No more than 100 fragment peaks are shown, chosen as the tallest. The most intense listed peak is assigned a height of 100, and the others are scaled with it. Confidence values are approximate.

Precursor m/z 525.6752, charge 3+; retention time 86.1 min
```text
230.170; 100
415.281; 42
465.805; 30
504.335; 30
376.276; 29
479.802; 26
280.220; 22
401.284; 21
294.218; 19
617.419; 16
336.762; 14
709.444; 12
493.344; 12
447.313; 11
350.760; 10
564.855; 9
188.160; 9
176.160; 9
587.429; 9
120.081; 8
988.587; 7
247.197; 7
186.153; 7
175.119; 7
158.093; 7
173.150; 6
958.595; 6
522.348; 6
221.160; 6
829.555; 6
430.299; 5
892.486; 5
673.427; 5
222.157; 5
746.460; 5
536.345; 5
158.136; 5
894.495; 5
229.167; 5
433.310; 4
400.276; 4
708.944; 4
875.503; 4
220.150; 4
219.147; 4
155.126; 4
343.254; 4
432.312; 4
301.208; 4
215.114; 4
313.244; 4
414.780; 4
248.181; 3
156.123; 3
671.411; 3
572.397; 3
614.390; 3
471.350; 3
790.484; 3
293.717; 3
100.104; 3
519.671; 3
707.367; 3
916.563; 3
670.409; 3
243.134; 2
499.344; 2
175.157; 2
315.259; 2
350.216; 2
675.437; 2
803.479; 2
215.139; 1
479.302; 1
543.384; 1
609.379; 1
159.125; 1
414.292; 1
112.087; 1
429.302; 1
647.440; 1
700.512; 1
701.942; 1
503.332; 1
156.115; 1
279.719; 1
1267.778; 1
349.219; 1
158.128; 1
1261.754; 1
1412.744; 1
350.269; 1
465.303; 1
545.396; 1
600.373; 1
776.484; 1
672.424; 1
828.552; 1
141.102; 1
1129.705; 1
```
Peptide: (+229.16)-K(+229.16)LEELGAK(+229.16) [secure, 99%]
PTMs: a TMT 6/10/11-plex tag on the N-terminus, a TMT 6/10/11-plex tag on K1 and a TMT 6/10/11-plex tag on K8
Formula: C63[13C]12H130N13[15N]3O19
Precursor error: +1.6 ppm
Share of listed intensity explained: 50%
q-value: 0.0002
Measured neutral mass: 1574.004 Da
Stretches of unproven order: none
Labelled peaks: y_1 376.276 | y_2 447.313 | y_3 504.335 | y_4 617.419 | y_5 746.460 | y_6 875.503 | y_7 988.587 | b_1 587.429 | b_1^2 294.218 | b_2 700.512 | b_2^2 350.760 | b_3 829.555 | b_3^2 415.281 | b_4 958.595 | b_4^2 479.802 | b_5^2 536.345 | b_6^2 564.855 | b_7^2 600.373 | y_2-H2O 429.302 | parent-H2O^3 519.671 | tag ion 230.170

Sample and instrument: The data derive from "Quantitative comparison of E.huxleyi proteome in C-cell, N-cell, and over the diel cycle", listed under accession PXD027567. Species sampled: Emiliania huxleyi. Digestion protease: trypsin. The instrument in this experiment was Q Exactive HF; ions were fragmented by HCD.